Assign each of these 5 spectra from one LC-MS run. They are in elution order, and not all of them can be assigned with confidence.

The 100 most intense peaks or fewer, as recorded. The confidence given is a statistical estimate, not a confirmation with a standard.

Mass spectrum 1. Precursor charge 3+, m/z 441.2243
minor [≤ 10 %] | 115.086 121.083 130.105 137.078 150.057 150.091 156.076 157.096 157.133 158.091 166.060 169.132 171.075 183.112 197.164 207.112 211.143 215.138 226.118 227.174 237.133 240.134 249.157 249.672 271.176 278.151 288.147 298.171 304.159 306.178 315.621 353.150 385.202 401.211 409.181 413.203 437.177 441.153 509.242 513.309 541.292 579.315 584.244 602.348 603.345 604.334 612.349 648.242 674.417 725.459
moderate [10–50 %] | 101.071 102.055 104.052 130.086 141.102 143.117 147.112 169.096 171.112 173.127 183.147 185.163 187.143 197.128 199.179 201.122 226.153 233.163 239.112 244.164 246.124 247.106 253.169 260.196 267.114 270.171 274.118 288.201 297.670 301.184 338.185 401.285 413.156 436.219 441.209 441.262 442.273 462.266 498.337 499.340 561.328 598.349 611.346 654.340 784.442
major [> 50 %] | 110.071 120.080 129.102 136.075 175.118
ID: PAAC(+57.02)TM(+15.99)LVSSLR
Chance of being right: 0.90
Annotation: 175.118 y1+, 288.201 y2+, 462.266 y4+, 561.328 y5+, 674.417 y6+, 169.096 b2+, 240.134 b3+, 648.242 b6+, 158.091 y1-NH3+, 584.244 b6-CH4SO+, 141.102 a2+, 104.052 imm. M

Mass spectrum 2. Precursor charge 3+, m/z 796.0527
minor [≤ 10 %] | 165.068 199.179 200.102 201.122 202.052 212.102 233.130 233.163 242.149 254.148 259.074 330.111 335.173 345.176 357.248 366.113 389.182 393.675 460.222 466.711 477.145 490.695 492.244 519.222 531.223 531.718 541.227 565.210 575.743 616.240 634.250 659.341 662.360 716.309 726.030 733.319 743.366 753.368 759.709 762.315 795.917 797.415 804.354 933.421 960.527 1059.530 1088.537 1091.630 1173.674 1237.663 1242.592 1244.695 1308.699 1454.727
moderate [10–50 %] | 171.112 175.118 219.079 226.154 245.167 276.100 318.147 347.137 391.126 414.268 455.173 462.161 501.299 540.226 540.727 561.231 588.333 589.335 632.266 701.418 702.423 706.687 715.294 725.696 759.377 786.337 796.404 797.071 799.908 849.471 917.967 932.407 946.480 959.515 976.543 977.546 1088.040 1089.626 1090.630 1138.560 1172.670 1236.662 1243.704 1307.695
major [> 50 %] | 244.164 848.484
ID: VAM(+15.99)QDATAQMAM(+31.99)LQFISSGLPK
Chance of being right: 0.70
Lower-ranked matches: VAM(+15.99)QDATAQM(+31.99)AMLQFISSGLPK, 0.20
Protein match: Aconitate hydratase, mitochondrial (Aco2, Q99KI0)
Annotation under the best match: 244.164 y2+, 357.248 y3+, 414.268 y4+, 501.299 y5+, 588.333 y6+, 701.418 y7+, 848.484 y8+, 976.543 y9+, 1089.626 y10+, 1454.727 y13+, 171.112 b2+, 318.147 b3+, 561.231 b5+, 632.266 b6+, 733.319 b7+, 804.354 b8+, 932.407 b9+, 226.154 y2-H2O+, 242.149 y5-H2O++, 959.515 y9-NH3+, 254.148 b3-CH4SO+, 786.337 b8-H2O+, 200.102 AQ internal, 201.122 IS internal, 219.079 AM(+15.99) internal, 276.100 M(+15.99)Q internal, 345.176 ISSG internal, 347.137 AM(+15.99)Q internal, 366.113 MAM(+31.99) internal, 391.126 M(+15.99)QD internal, 462.161 AM(+15.99)QD internal, 245.167 y2+ 13C, 589.335 y6+ 13C, 702.423 y7+ 13C, 960.527 y9-NH3+ 13C, 977.546 y9+ 13C, 1090.630 y10+ 13C, 1091.630 y10+ 13C2

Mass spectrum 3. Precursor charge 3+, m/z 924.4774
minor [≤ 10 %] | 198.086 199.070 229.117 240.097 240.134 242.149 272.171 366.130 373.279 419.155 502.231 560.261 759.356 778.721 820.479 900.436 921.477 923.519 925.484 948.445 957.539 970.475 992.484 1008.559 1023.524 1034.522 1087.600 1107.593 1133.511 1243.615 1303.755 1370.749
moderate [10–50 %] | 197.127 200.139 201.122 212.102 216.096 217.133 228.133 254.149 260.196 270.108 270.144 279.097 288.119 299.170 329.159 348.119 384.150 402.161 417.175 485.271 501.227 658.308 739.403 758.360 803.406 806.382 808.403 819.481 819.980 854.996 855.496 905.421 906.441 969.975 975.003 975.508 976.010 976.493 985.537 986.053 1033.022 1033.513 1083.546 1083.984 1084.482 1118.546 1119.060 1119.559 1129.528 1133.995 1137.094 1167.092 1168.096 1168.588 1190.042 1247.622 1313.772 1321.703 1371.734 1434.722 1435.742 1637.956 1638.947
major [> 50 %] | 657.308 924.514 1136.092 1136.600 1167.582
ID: DATNVGDEGGFAPNILENK(+14.02)EALELLK
Chance of being right: 0.25
Lower-ranked matches: DATNVGDEGGFAPNILENKEALE(+14.02)LLK, 0.05
Annotation under the best match: 260.196 y2+, 373.279 y3+, 1313.772 y11+, 1637.956 y14+, 819.481 y14++, 854.996 y15++, 985.537 y18++, 1107.593 y20++, 1136.092 y21++, 288.119 b3+, 402.161 b4+, 501.227 b5+, 270.108 b3-H2O+, 384.150 b4-H2O+, 969.975 b19-H2O++, 1247.622 b24-H2O++, 502.231 b5+ 13C, 819.980 y14++ 13C, 820.479 y14++ 13C2, 855.496 y15++ 13C, 970.475 b19-H2O++ 13C, 1136.600 y21++ 13C, 1137.094 y21++ 13C2, 1638.947 y14+ 13C

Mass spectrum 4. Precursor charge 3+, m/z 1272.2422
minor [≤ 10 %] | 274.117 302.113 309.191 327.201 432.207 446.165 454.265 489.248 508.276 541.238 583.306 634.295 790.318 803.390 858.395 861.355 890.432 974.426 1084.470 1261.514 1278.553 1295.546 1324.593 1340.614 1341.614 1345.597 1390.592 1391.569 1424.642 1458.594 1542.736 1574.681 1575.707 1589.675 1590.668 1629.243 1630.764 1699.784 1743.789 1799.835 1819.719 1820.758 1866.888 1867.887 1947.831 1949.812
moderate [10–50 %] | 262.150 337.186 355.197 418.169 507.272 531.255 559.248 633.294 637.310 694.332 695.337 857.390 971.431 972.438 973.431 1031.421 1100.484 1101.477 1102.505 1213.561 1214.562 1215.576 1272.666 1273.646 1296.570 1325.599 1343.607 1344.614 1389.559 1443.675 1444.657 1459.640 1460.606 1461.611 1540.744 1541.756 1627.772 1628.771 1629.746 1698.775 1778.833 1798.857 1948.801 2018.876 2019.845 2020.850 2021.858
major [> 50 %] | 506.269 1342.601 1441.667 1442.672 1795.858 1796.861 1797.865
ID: GSDWLGDQDAIHYMTEQAPASVVELENYGMPFSR picked at isotope +1
Chance of being right: 0.75
Lower-ranked matches: GSDWLGDQDAIHYMTEQ(+0.98)APASVVELENYGMPFSR, 0.15
Protein match: Succinate dehydrogenase [ubiquinone] flavoprotein subunit, mitochondrial (Sdha, Q8K2B3)
Annotation under the best match: 262.150 y2+, 506.269 y4+, 637.310 y5+, 694.332 y6+, 857.390 y7+, 971.431 y8+, 1100.484 y9+, 1213.561 y10+, 1342.601 y11+, 1441.667 y12+, 1540.744 y13+, 1627.772 y14+, 1795.858 y16+, 1866.888 y17+, 446.165 b4+, 559.248 b5+, 1295.546 b12+, 1458.594 b13+, 1589.675 b14+, 1819.719 b16+, 1947.831 b17+, 2018.876 b18+, 489.248 y4-NH3+, 1324.593 y11-H2O+, 1325.599 y11-NH3+, 1424.642 y12-NH3+, 1778.833 y16-NH3+, 541.238 b5-H2O+, 1278.553 b12-NH3+, 418.169 a4+, 531.255 a5+, 274.117 DW-CO internal, 302.113 DW internal, 355.197 PASV internal, 454.265 PASVV internal, 583.306 PASVVE internal, 507.272 y4+ 13C, 508.276 y4+ 13C2, 695.337 y6+ 13C, 858.395 y7+ 13C, 972.438 y8+ 13C, 1214.562 y10+ 13C, 1215.576 y10+ 13C2, 1343.607 y11+ 13C, 1344.614 y11+ 13C2, 1442.672 y12+ 13C, 1443.675 y12+ 13C2, 1541.756 y13+ 13C, 1590.668 b14+ 13C, 1628.771 y14+ 13C, 1796.861 y16+ 13C, 1797.865 y16+ 13C2, 1798.857 y16+ 13C3, 1867.887 y17+ 13C

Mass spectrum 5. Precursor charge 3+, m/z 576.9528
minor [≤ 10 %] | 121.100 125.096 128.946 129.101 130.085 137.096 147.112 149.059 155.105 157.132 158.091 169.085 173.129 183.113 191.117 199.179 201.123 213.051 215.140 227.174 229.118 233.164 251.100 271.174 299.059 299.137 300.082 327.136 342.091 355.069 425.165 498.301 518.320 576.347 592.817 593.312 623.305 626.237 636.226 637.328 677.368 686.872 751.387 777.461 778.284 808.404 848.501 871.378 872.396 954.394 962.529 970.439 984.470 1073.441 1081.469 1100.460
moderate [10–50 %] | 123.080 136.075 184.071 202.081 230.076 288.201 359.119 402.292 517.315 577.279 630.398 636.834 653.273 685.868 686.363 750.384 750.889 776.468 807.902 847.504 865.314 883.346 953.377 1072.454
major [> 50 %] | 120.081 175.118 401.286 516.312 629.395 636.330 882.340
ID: NDEVSSLDAFLDLIR, carrying a sodium ion in place of a proton (+21.982 Da) at an undetermined site
Chance of being right: 0.90
Protein match: Excitatory amino acid transporter 2 (Slc1a2, P43006)
Annotation: 175.118 y1+, 288.201 y2+, 401.286 y3+, 516.312 y4+, 629.395 y5+, 776.468 y6+, 847.504 y7+, 592.817 y10++, 636.330 y11++, 685.868 y12++, 750.384 y13++, 807.902 y14++, 230.076 b2+, 359.119 b3+, 882.340 b8+, 953.377 b9+, 1100.460 b10+, 158.091 y1-NH3+, 271.174 y2-NH3+, 498.301 y4-H2O+, 213.051 b2-NH3+, 342.091 b3-NH3+, 865.314 b8-NH3+, 202.081 a2+, 1072.454 a10+, 173.129 SL-CO internal, 183.113 SL-H2O internal, 199.179 LI-CO internal, 201.123 SL internal, 227.174 LI internal, 229.118 EV internal, 251.100 LD(+21.98) internal, 425.165 SSLD(+21.98) internal, 120.081 imm. F, 402.292 y3+ 13C, 517.315 y4+ 13C, 518.320 y4+ 13C2, 630.398 y5+ 13C, 636.834 y11++ 13C, 750.889 y13++ 13C, 751.387 y13++ 13C2, 808.404 y14++ 13C, 848.501 y7+ 13C, 883.346 b8+ 13C

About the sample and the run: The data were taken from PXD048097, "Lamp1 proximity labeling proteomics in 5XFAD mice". Sample from Mus musculus. Proteins were digested with trypsin. Instrument used: Q Exactive. Fragmentation used: HCD.